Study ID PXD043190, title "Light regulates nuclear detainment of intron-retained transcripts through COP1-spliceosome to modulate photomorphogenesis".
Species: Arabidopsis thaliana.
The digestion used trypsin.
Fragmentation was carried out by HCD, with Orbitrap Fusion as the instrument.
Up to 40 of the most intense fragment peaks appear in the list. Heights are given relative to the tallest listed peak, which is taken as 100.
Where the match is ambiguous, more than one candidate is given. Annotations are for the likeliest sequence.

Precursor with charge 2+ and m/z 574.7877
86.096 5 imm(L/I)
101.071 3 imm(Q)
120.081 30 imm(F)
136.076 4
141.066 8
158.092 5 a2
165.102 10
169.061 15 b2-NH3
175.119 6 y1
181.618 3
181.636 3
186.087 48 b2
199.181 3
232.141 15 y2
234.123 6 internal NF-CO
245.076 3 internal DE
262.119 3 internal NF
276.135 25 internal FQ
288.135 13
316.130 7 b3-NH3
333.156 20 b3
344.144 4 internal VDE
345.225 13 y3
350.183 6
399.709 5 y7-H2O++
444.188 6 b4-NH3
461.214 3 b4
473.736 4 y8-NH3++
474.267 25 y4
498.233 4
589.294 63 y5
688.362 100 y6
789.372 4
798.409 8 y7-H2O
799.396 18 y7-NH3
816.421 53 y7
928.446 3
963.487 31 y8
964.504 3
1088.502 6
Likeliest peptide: ANFQVDEIGR (99%)
Modifications: none; Precursor error: -1.2 ppm; Bonds covered: 8 of 9; Peptide ends: one end was not made by the enzyme